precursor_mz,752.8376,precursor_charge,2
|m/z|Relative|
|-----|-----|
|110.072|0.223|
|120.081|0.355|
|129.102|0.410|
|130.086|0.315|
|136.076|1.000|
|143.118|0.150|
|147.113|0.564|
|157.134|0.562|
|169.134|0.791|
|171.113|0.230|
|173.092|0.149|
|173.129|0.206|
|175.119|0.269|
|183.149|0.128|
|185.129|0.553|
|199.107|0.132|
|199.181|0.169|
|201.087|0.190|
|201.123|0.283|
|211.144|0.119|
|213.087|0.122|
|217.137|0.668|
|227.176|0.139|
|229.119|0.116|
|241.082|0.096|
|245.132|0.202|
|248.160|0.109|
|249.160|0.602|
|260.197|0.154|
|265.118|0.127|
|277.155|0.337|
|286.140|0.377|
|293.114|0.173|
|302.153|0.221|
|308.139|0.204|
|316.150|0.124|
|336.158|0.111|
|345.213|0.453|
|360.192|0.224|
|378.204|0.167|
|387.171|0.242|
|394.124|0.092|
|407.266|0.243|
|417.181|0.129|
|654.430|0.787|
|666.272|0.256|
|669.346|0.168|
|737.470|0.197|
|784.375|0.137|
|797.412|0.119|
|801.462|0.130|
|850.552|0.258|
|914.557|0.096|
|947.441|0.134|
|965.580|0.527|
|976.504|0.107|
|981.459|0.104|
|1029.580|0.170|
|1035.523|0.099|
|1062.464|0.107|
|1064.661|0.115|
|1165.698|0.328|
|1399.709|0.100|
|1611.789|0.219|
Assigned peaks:
- 147.113: y(1)+
- 260.197: y(2)+
- 407.266: y(3)+
- 669.346: y(5)+
- 784.375: y(6)+
- 947.441: y(7)+
- 1062.464: y(8)+
- 185.129: b(2)+
- 129.102: y(1)-H2O+
- 130.086: y(1)-NH3+
- 157.134: a(2)+
- 394.124: internal DYD
- 120.081: Imm-F
- 136.076: Imm-Y
Proposed peptide: IAEEDYDMMFLK
Confidence in the match: 0.99
Competing matches: none
Modified residues: none
Elemental formula: C67H101N13O22S2
Calculated mass: 1503.6626 Da
Mass error: -1.3 ppm
Backbone bonds with an ion: 8 of 11
Neutral mass: 1503.661 Da
Order not shown by the fragments: I1-A2

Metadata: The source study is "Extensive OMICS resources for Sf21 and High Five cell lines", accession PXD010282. Species listed for the study: Spodoptera frugiperda and Trichoplusia ni. The sample: strain: Sf21; material: cells; extract: tryptic peptides, high pH reversed-phase prefractionated; method: MaxQuant Andromeda peak list, HCD FTMS. Digestion enzyme: trypsin. Fragments with a clear isotope pattern were recalculated as singly charged ions.